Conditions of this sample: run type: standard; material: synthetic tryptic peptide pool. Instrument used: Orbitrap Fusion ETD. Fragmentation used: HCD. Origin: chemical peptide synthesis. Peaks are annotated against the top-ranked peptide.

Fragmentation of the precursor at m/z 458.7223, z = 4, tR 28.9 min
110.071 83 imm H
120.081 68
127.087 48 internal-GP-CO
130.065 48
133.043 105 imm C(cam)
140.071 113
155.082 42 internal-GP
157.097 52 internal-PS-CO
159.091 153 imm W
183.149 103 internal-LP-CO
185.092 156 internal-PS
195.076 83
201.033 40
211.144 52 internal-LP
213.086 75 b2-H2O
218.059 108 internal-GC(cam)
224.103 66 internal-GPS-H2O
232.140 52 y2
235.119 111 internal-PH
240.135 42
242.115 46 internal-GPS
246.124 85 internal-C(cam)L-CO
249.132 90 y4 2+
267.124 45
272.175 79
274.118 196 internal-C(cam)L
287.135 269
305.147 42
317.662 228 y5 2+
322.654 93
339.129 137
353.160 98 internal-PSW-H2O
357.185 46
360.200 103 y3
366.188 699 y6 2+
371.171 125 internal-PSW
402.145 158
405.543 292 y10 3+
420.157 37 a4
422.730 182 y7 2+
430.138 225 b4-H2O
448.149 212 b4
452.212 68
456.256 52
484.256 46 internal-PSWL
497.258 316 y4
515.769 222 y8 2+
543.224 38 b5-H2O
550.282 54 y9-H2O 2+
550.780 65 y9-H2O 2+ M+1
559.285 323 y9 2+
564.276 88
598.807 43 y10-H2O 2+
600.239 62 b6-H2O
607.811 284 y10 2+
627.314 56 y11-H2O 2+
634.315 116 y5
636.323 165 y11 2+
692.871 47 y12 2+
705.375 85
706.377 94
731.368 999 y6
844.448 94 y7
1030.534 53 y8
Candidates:
  ETGC(cam)LGPSWLPHHQGR (very strong)
Mods: carbamidomethylation on C4; Theoretical neutral mass: 1830.8584 Da; Precursor mass error: +0.9 ppm; Intensity explained: 81%; Backbone bonds with an ion: 11 of 15; Precursor neutral mass: 1830.860 Da